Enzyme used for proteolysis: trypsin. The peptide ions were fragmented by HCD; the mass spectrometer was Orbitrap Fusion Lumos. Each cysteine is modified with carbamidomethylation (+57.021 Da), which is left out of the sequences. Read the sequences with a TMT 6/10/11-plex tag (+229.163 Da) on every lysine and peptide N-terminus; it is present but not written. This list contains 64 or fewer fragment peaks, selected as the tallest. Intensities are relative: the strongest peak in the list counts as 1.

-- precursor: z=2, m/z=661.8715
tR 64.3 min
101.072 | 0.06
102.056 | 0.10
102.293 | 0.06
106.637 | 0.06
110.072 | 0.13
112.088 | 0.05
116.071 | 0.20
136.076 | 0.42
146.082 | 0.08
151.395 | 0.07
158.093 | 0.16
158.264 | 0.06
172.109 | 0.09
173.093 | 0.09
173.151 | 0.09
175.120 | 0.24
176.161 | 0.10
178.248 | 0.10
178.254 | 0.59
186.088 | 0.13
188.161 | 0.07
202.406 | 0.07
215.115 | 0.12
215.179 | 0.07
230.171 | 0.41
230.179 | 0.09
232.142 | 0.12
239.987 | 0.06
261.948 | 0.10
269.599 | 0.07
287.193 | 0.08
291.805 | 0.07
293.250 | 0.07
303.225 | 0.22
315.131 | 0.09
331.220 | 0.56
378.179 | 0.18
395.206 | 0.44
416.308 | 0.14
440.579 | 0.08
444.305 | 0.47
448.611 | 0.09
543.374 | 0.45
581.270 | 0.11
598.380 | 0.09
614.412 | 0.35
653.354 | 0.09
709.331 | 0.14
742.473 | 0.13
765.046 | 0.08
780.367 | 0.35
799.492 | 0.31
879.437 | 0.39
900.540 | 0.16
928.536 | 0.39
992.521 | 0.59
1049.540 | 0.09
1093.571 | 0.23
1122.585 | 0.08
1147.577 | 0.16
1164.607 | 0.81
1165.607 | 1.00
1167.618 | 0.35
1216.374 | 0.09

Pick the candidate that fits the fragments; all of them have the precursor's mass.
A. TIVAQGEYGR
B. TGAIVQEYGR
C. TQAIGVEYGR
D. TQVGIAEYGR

Result: A, TIVAQGEYGR.

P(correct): 99%
Peaks accounted for: 992.521 -> y(9); 331.220 -> b(1); 444.305 -> b(2); 543.374 -> b(3); 395.206 -> y(3); 136.076 -> Y immonium; 230.171 -> intact tag; 879.437 -> y(8); 928.536 -> b(7); 614.412 -> b(4); 780.367 -> y(7); 799.492 -> b(6); 175.120 -> y(1); 303.225 -> a(1); 378.179 -> y(3)-NH3; 158.093 -> y(1)-NH3; 900.540 -> a(7); 709.331 -> y(6); 416.308 -> a(2); 186.088 -> int(QG); 742.473 -> b(5); 215.115 -> y(2)-NH3; 232.142 -> y(2); 581.270 -> y(5); 102.056 -> E immonium; 315.131 -> int(QGE); 653.354 -> precursor-NH3++; 101.072 -> Q immonium; 112.088 -> R-NH3 immonium